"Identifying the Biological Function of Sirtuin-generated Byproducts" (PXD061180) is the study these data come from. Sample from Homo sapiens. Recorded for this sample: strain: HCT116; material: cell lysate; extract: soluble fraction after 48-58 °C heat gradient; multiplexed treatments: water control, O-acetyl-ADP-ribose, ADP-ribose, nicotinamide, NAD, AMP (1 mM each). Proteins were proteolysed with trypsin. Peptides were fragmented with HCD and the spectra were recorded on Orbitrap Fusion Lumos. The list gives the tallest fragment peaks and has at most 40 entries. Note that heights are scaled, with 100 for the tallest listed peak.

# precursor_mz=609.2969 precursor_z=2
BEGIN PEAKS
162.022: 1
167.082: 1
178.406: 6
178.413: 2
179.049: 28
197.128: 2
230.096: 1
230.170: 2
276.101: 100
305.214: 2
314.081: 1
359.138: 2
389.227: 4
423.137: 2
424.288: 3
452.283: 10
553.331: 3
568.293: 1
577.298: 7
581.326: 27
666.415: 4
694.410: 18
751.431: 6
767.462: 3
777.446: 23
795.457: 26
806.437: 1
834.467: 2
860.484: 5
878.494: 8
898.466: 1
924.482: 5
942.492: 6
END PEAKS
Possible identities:
1) (+304.21)-FELTM(+15.99)PC(+57.02) (0.99)
Modified residues: a TMTpro tag on the N-terminus, oxidation on M5 and carbamidomethylation on C7; Calculated mass: 1216.5793 Da; Error: -0.0 ppm; Explained intensity: 88%; Cleavages seen: 6 of 6; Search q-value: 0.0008; From protein: Phenylalanine--tRNA ligase beta subunit (FARSB, Q9NSD9); Residues: 572-578; Protein's organism: Homo sapiens
What each peak is: 179.049 (y1) | 276.101 (y2) | 305.214 (cleaved tag) | 359.138 (y3-CH4SO) | 423.137 (y3) | 424.288 (a1) | 452.283 (b1) | 553.331 (a2) | 577.298 (precursor-CH4SO++) | 581.326 (b2) | 666.415 (a3) | 694.410 (b3) | 767.462 (a4) | 777.446 (b4-H2O) | 795.457 (b4) | 878.494 (b5-CH4SO) | 924.482 (b5-H2O) | 942.492 (b5)